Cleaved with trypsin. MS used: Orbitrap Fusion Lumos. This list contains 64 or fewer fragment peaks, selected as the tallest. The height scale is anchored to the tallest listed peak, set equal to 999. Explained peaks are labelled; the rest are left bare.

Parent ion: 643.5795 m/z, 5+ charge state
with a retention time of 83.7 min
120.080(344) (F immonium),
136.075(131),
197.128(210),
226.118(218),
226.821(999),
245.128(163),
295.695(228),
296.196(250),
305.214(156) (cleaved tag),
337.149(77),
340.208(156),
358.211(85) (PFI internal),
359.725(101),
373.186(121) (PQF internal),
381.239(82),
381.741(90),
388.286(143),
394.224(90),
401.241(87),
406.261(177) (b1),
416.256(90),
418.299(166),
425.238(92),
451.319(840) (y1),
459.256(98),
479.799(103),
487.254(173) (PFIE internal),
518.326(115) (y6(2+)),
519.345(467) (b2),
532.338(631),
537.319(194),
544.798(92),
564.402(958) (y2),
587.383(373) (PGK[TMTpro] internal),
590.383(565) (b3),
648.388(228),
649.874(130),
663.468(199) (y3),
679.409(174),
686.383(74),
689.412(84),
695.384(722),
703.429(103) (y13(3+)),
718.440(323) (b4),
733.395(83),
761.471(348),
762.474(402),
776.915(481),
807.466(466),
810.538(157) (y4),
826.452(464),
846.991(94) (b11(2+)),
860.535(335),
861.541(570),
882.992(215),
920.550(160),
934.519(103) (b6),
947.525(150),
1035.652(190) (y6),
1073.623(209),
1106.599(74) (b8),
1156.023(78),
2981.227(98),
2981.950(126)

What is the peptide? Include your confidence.
[TMTpro]-TIAQTDATPGK[TMTpro]PFIEPQFVLK[TMTpro] [confident, 99%]